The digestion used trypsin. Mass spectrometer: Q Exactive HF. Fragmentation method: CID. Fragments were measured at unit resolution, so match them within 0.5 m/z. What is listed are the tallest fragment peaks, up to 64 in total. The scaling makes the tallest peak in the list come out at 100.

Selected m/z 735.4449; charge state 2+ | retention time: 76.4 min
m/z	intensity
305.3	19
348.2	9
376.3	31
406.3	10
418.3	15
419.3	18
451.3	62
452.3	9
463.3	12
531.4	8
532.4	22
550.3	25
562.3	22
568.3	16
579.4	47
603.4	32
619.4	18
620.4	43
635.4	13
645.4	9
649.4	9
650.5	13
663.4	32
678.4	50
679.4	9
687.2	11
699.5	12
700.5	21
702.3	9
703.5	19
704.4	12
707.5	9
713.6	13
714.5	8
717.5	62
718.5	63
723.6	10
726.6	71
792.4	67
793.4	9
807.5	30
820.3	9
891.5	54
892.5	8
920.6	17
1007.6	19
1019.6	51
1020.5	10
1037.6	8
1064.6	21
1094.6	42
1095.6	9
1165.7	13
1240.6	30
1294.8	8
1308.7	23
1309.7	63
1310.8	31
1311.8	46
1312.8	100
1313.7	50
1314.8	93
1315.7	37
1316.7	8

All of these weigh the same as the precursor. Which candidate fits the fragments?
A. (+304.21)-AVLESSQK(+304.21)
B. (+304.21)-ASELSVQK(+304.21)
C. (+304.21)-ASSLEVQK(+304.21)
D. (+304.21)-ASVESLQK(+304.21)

(C)
b and y ions matched in the spectrum: 7 for A, 10 for B, 14 for C and 9 for D.

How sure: 0.99
Peaks accounted for: y1 at 451.3, y2 at 579.4, y3 at 678.4, y4 at 807.5, y5 at 920.6, y6 at 1007.6, y7 at 1094.6, b1 at 376.3, b2 at 463.3, b3 at 550.3, b4 at 663.4, b5 at 792.4, b6 at 891.5, b7 at 1019.6, y2-NH3 at 562.3, b3-H2O at 532.4, b4-H2O at 645.4, a1 at 348.2, a4 at 635.4, p-H2O²⁺ at 726.6, y1+i at 452.3, y3+i at 679.4, b5+i at 793.4, b6+i at 892.5, b7+i at 1020.5, y7+i at 1095.6